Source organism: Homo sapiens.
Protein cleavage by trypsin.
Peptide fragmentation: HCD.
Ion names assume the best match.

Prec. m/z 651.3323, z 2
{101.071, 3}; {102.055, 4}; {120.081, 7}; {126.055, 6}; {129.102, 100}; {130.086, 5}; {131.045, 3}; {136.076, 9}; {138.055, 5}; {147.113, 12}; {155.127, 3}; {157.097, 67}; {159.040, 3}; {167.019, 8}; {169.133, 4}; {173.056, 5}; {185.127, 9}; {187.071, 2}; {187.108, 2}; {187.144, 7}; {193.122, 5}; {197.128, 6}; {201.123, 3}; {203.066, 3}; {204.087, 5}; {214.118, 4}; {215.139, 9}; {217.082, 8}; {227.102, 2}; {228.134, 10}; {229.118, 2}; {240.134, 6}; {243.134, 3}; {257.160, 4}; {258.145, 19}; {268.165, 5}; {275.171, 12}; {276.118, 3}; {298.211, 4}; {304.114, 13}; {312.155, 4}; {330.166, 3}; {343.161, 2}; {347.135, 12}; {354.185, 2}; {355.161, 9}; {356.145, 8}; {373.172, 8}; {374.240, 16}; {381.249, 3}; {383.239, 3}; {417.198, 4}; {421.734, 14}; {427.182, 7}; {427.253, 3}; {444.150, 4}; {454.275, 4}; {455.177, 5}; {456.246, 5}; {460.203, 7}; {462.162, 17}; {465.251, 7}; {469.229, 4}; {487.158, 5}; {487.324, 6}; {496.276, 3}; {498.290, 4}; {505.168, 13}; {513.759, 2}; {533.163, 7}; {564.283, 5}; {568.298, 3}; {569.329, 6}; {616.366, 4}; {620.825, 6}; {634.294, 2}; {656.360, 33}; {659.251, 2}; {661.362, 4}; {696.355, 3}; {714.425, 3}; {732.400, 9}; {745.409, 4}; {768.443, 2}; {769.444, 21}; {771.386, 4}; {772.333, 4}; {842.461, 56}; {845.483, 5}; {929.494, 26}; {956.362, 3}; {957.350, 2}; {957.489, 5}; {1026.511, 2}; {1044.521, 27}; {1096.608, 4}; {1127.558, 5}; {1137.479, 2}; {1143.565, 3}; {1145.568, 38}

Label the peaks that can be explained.
y1 +K 147.113
y2 +Q 275.171
y3 +V 374.240
y4 +I 487.324
y5 +E 616.366
y6 +E 745.409
y7 +P 842.461
y7++ 421.734
y8 +S 929.494
y8++ 465.251
y9 +D 1044.521
y10 +T 1145.568
b1 +[+43.0058]-I 157.097
b2 +T 258.145
b3 +D 373.172
b4 +S 460.203
y1-NH3 130.086
y2-H2O 257.160
y8-H2O++ 456.246
y9-H2O 1026.511
y9-H2O++ 513.759
y10-H2O 1127.558
y10-H2O++ 564.283
b2-H2O 240.134
b3-H2O 355.161
a1 129.102
internal DS 203.066
internal EI-CO 215.139
internal TD 217.082
internal PE 227.102
internal VQ 228.134
internal EI 243.134
internal TDS 304.114
internal PEE 356.145
internal PEEI 469.229
internal PEEIV 568.298
internal PEEIVQ 696.355
Imm-Q 101.071
Imm-E 102.055

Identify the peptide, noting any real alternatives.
{"[+43.0058]-ITDSPEEIVQK": "confident"}

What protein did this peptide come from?
Tryptophan--tRNA ligase, mitochondrial (WARS2, Q9UGM6), residues 240 to 250.